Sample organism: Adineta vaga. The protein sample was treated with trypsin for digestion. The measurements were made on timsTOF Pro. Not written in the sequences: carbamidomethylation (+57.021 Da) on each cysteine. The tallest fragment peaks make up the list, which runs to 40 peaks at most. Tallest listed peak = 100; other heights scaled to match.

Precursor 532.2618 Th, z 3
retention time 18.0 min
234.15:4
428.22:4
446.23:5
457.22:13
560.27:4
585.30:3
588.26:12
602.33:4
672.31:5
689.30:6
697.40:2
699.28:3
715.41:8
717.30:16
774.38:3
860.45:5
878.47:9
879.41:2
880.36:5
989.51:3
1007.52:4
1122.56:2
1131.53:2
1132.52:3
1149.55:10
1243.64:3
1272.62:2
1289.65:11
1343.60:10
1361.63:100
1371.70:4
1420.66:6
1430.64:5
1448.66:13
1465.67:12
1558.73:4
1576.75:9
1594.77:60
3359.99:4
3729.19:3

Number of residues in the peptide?
13 residues.

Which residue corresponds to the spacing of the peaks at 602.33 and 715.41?
The match is leucine or isoleucine (L/I): gap 113.08, residue mass 113.08.

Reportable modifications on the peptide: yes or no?
No, there is none to report.

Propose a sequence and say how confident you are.
RNGEMEYLRPDSK
Conf.: 99%

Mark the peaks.
234.15: y2
428.22: y4-H2O
446.23: y4
457.22: b4
560.27: a5
585.30: y5-NH3
588.26: b5
602.33: y5
672.31: b11-H2O^2
689.30: a6
697.40: y6-H2O
715.41: y6
717.30: b6
860.45: y7-H2O
878.47: y7
880.36: b7
989.51: y8-H2O
1007.52: y8
1131.53: b9-H2O
1132.52: b9-NH3
1149.55: b9
1343.60: b11-H2O
1361.63: b11
1420.66: y12-H2O
1430.64: b12-H2O
1448.66: b12
1594.77: prec

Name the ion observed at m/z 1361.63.
The ion b11 gives the peak at m/z 1361.63; it corresponds to the first 11 residues (RNGEMEYLRPD), charge 1+.